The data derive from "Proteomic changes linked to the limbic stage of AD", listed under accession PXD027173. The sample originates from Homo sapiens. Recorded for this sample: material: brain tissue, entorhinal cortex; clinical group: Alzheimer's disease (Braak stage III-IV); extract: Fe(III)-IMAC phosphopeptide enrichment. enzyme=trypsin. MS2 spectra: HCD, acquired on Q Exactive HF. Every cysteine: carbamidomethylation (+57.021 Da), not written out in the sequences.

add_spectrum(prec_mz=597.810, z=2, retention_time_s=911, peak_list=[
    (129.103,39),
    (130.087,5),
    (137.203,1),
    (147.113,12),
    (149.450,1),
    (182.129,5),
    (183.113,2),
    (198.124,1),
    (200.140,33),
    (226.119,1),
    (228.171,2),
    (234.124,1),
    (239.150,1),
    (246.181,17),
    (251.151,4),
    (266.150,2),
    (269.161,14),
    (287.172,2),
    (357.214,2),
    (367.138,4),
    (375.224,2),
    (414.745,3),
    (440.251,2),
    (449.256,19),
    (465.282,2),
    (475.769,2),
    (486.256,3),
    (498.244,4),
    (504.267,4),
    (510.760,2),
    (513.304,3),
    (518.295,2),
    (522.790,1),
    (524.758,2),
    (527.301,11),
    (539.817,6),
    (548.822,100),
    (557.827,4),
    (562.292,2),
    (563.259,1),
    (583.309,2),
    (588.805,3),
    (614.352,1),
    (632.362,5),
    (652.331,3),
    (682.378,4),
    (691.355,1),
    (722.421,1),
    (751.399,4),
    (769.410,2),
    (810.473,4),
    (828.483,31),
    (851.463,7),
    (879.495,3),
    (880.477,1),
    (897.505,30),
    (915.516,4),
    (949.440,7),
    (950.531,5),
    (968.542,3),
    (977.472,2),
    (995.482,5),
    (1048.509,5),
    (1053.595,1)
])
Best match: AKS(ph)PVKEEVK
Probability correct: 99%
Intensity explained: 86%; Backbone bonds with an ion: 8 of 9; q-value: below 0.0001; From protein: Neurofilament heavy polypeptide (NEFH, P12036); Organism: Homo sapiens; Observed mass: 1193.605 Da; Order not shown by the fragments: P4-V5
Peaks accounted for: 147.113 (y1); 246.181 (y2); 375.224 (y3); 504.267 (y4); 632.362 (y5); 828.483 (y7); 414.745 (y7^2); 995.482 (y8); 498.244 (y8^2); 562.292 (y9^2); 200.140 (b2); 367.138 (b3); 563.259 (b5); 691.355 (b6); 949.440 (b8); 1048.509 (b9); 524.758 (b9^2); 129.103 (y1-18); 130.087 (y1-17); 228.171 (y2-18); 357.214 (y3-18); 486.256 (y4-18); 614.352 (y5-18); 810.473 (y7-18); 897.505 (y8-98); 977.472 (y8-18); 449.256 (y8-98^2); 513.304 (y9-98^2); 182.129 (b2-18); 183.113 (b2-17); 269.161 (b3-98); 465.282 (b5-98); 722.421 (b7-98); 851.463 (b8-98); 950.531 (b9-98); 475.769 (b9-98^2); 548.822 (precursor-98^2); 588.805 (precursor-18^2); 583.309 (internal-PVKEE); 682.378 (internal-PVKEEV)